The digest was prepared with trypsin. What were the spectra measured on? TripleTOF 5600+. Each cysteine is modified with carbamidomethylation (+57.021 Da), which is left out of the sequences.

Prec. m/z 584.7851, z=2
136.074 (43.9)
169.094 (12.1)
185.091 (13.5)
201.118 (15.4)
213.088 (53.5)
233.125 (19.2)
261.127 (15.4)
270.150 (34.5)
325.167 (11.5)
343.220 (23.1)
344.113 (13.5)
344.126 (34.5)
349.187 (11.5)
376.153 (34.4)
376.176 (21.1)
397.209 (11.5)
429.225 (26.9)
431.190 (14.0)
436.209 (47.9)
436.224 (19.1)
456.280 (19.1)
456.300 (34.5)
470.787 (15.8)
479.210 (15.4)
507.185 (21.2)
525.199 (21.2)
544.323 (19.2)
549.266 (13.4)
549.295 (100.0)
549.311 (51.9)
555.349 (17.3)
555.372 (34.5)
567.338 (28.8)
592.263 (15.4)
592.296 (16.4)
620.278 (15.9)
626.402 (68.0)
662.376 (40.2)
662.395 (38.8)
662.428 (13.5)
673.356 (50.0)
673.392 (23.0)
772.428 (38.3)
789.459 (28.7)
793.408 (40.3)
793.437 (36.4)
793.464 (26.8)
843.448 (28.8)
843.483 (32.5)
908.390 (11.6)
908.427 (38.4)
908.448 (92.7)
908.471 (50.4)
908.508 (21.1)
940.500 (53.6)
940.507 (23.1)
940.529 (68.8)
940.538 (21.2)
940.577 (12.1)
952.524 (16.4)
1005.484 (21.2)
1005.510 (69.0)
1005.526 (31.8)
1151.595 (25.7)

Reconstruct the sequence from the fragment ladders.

Neutral precursor mass: 1167.556 Da, from m/z 584.7851 at charge 2+.

With water plus a proton (19.018) as the starting point, the y ladder from the C-terminus reads:
y 349.187: +330.169 = a gap of unknown composition
y 436.209: +87.022 = S
y 549.295: +113.086 = L/I
y 662.376: +113.081 = L/I
y 908.448: +246.072 = a mass that would fit D + M
y 1005.510: +97.062 = P
What remains between the final y ion and the whole peptide (MH+)? 163.05 = Y

For the b series, read from the N-terminus and start from a proton (1.007):
b2 261.127: +260.120 = a mass that would fit L/I + M(+15.99), or P + Y
b3 376.153: +115.026 = D
b4 507.185: +131.032 = M
b5 620.278: +113.093 = L/I

So far the sequence reads YPDMLLS<330.169>, with masses in place of the unread parts. L = Leu or Ile.

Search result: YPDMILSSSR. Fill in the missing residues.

Gap 330.169 -> SSR (330.165)
The peptide's calculated mass is 1167.559 Da.

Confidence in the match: 99%
Peaks accounted for: immonium Y = 136.074 | a2 = 233.125 | b2 = 261.127 | internal-PDM = 344.126 | y3 = 349.187 | b3 = 376.153 | y7^2+ = 397.209 | y4 = 436.209 | b4 = 507.185 | y5 = 549.295 | b5 = 620.278 | y6 = 662.376 | y7 = 793.437 | y8 = 908.448 | y9 = 1005.510